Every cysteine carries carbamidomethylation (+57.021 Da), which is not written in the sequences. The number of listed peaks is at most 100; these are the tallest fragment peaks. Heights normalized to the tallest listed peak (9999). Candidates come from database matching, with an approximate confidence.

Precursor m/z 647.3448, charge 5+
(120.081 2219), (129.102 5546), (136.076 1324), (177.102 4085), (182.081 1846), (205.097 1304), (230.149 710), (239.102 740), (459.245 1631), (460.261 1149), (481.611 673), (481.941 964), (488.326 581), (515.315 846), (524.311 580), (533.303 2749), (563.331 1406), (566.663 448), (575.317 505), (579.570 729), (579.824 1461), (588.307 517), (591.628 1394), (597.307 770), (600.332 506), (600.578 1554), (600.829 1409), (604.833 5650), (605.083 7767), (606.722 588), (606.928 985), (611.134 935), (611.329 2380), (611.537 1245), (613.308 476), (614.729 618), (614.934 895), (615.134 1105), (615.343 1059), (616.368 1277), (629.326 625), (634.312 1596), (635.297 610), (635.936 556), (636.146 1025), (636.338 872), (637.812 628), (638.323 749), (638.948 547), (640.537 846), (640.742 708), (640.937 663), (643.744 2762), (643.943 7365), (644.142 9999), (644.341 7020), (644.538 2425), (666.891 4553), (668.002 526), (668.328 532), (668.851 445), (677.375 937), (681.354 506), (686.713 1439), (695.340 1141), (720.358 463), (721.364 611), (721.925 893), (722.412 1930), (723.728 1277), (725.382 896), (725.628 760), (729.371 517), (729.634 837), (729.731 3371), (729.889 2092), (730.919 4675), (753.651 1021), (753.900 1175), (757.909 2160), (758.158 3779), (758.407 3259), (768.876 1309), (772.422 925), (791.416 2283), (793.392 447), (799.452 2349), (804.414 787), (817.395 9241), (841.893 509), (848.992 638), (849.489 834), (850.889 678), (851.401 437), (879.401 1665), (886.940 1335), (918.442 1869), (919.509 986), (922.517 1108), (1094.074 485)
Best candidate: GFINRNDTKEDVFVHQTAIKKNNPRKY - very strong, 99%
PTMs: none | Precursor mass error: -0.8 ppm | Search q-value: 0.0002 | Residues whose order the peaks leave open: G1-F2, I3-D7, D11-V12, A18-I19, P24-K26
Peak identities:
182.081  y1
563.331  y4
677.375  y5
791.416  y6
919.509  y7
460.261  y7^2
524.311  y8^2
616.368  y10^2
666.891  y11^2
730.919  y12^2
799.452  y13^2
533.303  y13^3
848.992  y14^2
922.517  y15^2
615.343  y15^3
686.713  y17^3
729.731  y18^3
772.422  y19^3
205.097  b2
817.395  b7
918.442  b8
695.340  b12^2
768.876  b13^2
886.940  b15^2
591.628  b15^3
634.312  b16^3
668.002  b17^3
729.371  b19^3
722.412  y12-NH3^2
177.102  a2
643.744  precursor-H2O^5
643.943  precursor-NH3^5
230.149  internal TK
120.081  imm F
136.076  imm Y
644.142  precursor-NH3^5 13C
644.341  precursor-NH3^5 13C2
644.538  precursor-NH3^5 13C3
849.489  y14^2 13C

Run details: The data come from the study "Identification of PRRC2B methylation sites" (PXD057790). The sample under study is from Homo sapiens. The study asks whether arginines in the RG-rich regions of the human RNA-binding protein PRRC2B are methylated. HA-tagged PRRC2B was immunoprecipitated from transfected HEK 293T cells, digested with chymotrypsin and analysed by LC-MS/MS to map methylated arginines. Sample details: strain: HEK 293T; extract: chymotrypsin digest. Proteins were digested with chymotrypsin. The instrument in this experiment was Q Exactive; ions were fragmented by HCD.